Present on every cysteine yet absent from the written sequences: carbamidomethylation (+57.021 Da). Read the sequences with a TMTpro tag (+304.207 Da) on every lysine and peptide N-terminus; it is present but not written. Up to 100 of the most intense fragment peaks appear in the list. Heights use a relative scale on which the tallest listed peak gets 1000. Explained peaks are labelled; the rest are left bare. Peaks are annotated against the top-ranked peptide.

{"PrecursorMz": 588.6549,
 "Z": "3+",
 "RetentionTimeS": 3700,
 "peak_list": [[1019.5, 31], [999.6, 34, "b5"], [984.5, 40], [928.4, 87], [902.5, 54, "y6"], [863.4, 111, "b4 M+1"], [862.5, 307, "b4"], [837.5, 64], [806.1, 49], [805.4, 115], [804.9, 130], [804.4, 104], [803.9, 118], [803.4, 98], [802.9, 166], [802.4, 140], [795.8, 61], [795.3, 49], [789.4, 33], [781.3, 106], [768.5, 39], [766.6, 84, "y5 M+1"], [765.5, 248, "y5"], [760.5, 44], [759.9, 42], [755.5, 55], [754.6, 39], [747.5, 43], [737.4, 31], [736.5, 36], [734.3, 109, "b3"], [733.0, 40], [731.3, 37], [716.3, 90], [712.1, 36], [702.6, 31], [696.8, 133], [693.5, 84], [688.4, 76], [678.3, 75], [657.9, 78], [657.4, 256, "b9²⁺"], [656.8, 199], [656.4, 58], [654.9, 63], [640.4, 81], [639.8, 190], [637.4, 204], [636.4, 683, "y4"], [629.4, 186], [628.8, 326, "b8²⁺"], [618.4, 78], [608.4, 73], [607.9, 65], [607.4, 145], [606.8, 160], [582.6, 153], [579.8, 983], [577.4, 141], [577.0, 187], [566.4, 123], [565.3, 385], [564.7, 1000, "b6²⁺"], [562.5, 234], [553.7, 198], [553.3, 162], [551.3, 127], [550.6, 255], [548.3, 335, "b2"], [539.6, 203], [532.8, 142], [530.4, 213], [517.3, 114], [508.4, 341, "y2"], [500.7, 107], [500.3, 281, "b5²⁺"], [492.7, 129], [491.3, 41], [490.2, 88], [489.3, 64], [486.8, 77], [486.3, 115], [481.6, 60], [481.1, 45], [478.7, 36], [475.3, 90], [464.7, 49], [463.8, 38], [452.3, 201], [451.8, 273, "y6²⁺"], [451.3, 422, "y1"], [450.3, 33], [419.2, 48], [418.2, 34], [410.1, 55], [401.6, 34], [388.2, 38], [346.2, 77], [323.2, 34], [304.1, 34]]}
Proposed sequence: WGWQHEGAGK (very high)
Molecular formula: C69[13C]14H120N18[15N]4O20
Calculated monoisotopic mass: 1762.9400 Da
Intensity explained: 35%
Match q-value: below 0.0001
From protein: Regulatory protein (KY5_3546c, A0A291QAT2)
Residues: 80-89
Organism: Streptomyces formicae
Precursor neutral mass: 1762.943 Da

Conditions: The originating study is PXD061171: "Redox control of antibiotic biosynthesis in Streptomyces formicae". Species: Streptomyces formicae. Conditions of this sample: material: whole-cell biomass; medium: SFM agar; time: 5 days growth. Peptides were produced with trypsin as the protease. Instrument used: Orbitrap Eclipse. Fragmentation used: CID. Fragment masses are of low resolution, good to about 0.5 m/z.